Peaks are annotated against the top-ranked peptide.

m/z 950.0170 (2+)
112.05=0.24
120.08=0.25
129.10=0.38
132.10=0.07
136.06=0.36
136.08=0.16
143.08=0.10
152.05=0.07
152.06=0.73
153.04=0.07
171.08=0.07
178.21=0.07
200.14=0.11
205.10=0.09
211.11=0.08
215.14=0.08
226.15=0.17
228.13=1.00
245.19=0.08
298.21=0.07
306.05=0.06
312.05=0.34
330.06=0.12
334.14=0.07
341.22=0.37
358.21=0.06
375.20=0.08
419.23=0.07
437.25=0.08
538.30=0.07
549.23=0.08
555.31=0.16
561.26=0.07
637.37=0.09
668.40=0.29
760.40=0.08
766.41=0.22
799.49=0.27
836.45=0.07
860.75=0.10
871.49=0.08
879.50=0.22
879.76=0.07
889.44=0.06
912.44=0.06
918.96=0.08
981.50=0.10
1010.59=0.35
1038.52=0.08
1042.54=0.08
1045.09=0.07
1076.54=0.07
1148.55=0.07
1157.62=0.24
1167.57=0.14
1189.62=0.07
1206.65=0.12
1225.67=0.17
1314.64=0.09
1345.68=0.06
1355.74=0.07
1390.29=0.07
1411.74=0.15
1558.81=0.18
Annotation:
132.10: y1
245.19: y2
799.49: y7
1010.59: y9
1225.67: y11
1411.74: y13
1558.81: y14
836.45: y15++
228.13: b2
341.22: b3
889.44: b8
211.11: b2-NH3
200.14: a2
334.14: FGE internal
375.20: NIF internal
437.25: PNPK internal
538.30: PNPKT internal
555.31: PKTVE internal
637.37: PNPKTV internal
668.40: PKTVEL internal
120.08: imm F
Top candidate: LNIFGESQPNPKTVELL
Assignment confidence: 0.99
Alternative assignments: n/a
Mods: none; Calculated monoisotopic mass: 1898.0149 Da; Intensity explained: 42%; Bond coverage: 8 of 16; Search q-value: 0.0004; Protein: Electrogenic aspartate/glutamate antiporter SLC25A13, mitochondrial (SLC25A13, Q9UJS0); Residues: 45-61; Taxon: Homo sapiens; Measured neutral mass: 1898.019 Da; Order not fixed by the main ion series: L1-N2, G5-E6, S7-Q8, P9-N10, P11-E15

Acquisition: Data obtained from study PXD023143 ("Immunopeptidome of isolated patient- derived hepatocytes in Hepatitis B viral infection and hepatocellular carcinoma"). The sample was sourced from Homo sapiens. HLA-I immunoprecipitation from isolated hepatocytes; peptides eluted with 0.15% TFA, 10 kDa filtered, C18/HLB desalted; nanoLC (50 cm C18, 2 h gradient) on Orbitrap Fusion Lumos, positive mode, DDA with HCD fragmentation. Conditions of this sample: extract: HLA-I bound peptides (immunoprecipitation). Digestion: none; peptides measured without protease treatment. Mass spectrometer Orbitrap Fusion Lumos, fragmentation HCD.